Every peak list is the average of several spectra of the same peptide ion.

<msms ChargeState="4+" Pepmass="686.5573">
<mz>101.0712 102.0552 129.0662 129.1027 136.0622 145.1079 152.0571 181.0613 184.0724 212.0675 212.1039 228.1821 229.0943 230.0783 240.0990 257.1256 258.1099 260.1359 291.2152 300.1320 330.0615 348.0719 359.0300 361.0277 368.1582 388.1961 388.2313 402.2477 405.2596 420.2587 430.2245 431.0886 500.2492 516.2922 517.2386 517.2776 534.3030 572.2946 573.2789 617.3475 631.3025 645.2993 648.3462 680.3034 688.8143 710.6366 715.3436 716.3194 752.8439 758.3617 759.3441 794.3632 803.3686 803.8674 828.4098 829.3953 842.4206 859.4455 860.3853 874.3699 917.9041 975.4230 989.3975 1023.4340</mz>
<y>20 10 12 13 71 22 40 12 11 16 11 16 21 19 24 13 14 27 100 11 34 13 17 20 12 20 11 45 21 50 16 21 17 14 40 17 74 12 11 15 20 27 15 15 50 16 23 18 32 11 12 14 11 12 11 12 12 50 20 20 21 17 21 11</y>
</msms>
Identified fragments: 291.2152 [y1] | 420.2587 [y2] | 534.3030 [y3] | 260.1359 [b1] | 388.1961 [b2] | 517.2386 [b3] | 645.2993 [b4] | 759.3441 [b5] | 874.3699 [b6] | 989.3975 [b7] | 631.3025 [b8^2] | 688.8143 [b9^2] | 752.8439 [b10^2] | 803.3686 [b11^2] | 860.3853 [b12^2] | 917.9041 [b13^2] | 402.2477 [y2-H2O] | 516.2922 [y3-H2O] | 517.2776 [y3-NH3] | 617.3475 [y4-CH4SO] | 680.3034 [b9-NH3^2] | 794.3632 [b11-H2O^2] | 1023.4340 [b15-NH3^2] | 229.0943 [internal-NN] | 230.0783 [internal-ND] | 240.0990 [internal-QE-H2O] | 258.1099 [internal-QE] | 388.2313 [internal-DK(itraq4)] | 101.0712 [imm(Q)] | 102.0552 [imm(E)] | 145.1079 [whole tag] | 803.8674 [b11^2 13C]
Call: (itraq4)-DQEQNDDK(itraq4)DQTNDNNM(ox)NEK(itraq4) - very high
Molecular formula: C98[13C]9H171N32[15N]3O47S | Matched intensity: 58%

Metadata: organism=Plasmodium falciparum. Fragmentation technique: HCD.